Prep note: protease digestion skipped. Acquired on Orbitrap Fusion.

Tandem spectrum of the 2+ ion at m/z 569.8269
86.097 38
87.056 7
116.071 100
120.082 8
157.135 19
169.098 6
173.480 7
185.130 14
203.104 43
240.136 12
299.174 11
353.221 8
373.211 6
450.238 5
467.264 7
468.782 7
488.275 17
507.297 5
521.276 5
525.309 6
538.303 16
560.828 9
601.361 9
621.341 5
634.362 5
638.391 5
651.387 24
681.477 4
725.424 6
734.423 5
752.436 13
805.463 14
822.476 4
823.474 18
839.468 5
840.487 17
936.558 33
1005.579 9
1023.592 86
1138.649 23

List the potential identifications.
ALNPAALTALSP [99%]

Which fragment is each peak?
y1 (116.07), y2 (203.10), y5 (488.28), y6 (601.36), y9 (840.49), b2 (185.13), b3 (299.17), b5 (467.26), b6 (538.30), b7 (651.39), b8 (752.44), b9 (823.47), b10 (936.56), b11 (1023.59), y8-H2O (725.42), y9-H2O (822.48), b5-NH3 (450.24), b6-NH3 (521.28), b7-NH3 (634.36), b8-H2O (734.42), b9-H2O (805.46), b11-H2O (1005.58), a2 (157.14), prec-H2O^2+ (560.83), prec (1138.65), int PA (169.10), int PAA (240.14), int PAAL (353.22), int TALS (373.21), int PAALTA (525.31), immonium L/I (86.10), immonium N (87.06)

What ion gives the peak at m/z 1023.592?
m/z: 1023.592 | Ion: b11 | Description: the first 11 residues (ALNPAALTALS), charge 1+

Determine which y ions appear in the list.
y1, y2, y5, y6 and y9.

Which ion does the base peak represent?
Peak m/z 116.071 -> y1: the last residue (P), charge 1+.